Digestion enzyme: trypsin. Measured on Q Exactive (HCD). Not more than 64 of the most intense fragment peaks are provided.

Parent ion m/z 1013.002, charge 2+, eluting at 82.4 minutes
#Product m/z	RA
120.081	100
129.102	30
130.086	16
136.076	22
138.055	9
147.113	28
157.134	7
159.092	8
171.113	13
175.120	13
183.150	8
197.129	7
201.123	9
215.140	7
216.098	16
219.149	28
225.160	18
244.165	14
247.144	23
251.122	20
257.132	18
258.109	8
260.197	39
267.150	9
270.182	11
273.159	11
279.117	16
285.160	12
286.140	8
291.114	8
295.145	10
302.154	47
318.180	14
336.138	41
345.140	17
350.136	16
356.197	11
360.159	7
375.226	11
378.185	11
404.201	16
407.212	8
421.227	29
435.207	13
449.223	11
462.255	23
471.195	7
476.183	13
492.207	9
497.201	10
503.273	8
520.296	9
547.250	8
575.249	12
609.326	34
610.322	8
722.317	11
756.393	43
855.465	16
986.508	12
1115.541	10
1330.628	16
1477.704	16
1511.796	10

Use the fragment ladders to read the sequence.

The precursor at m/z 1013.002, charge 2+, has a neutral mass of 2023.989 Da.

Here is the y series, read from the C-terminus and starting from water plus a proton (19.018):
y1 147.113: +128.095 = K
y2 260.197: +113.084 = L/I
y3 375.226: +115.029 = D
y4 462.255: +87.029 = S
y5 609.326: +147.071 = F
y6 756.393: +147.067 = F
y7 855.465: +99.072 = V
y8 986.508: +131.043 = M
y9 1115.541: +129.033 = E
y11 1330.628: +215.087 = a gap that could be N + T, or Q + S
y12 1477.704: +147.076 = F
From the final y ion to the full peptide (MH+): 547.29 = a stretch that the mass alone does not identify

Series: b; read from: N-terminus; start: a proton (1.007):
b2 171.113: +170.106 = a gap that could be A + V, or G + L/I
b3 302.154: +131.041 = M
b4 449.223: +147.069 = F

Joining the ladders at b 449.223 and y 1477.704: 99.08 = V

Sequence with mass gaps: (170.106 Da)MFVF(215.087 Da)EMVFFSDLK. L stands for leucine or isoleucine, which have the same mass.

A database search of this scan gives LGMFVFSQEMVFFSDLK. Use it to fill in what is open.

170.106 Da is LG, whose residues add up to 170.106.
215.087 Da is SQ, whose residues add up to 215.091.
Calculated mass 2023.979 Da; observed 2023.989 Da.

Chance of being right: 0.99
Assigned peaks: immonium F at 120.081, y1-H2O at 129.102, y1-NH3 at 130.086, y1 at 147.113, b2 at 171.113, internal-SQ at 216.098, internal-FV-CO at 219.149, internal-FV at 247.144, internal-MF-CO at 251.122, internal-QE at 258.109, y2 at 260.197, internal-FF-CO at 267.150, internal-MF at 279.117, internal-FF at 295.145, b3 at 302.154, internal-GMF at 336.138, internal-SQE at 345.140, internal-FSD at 350.136, internal-EMV at 360.159, y3 at 375.226, internal-MFV at 378.185, a4 at 421.227, internal-GMFV at 435.207, b4 at 449.223, y4 at 462.255, internal-SQEM at 476.183, internal-FSQE at 492.207, internal-FFSD at 497.201, y5 at 609.326, y6 at 756.393, y7 at 855.465, y8 at 986.508, y9 at 1115.541, y11 at 1330.628, y12 at 1477.704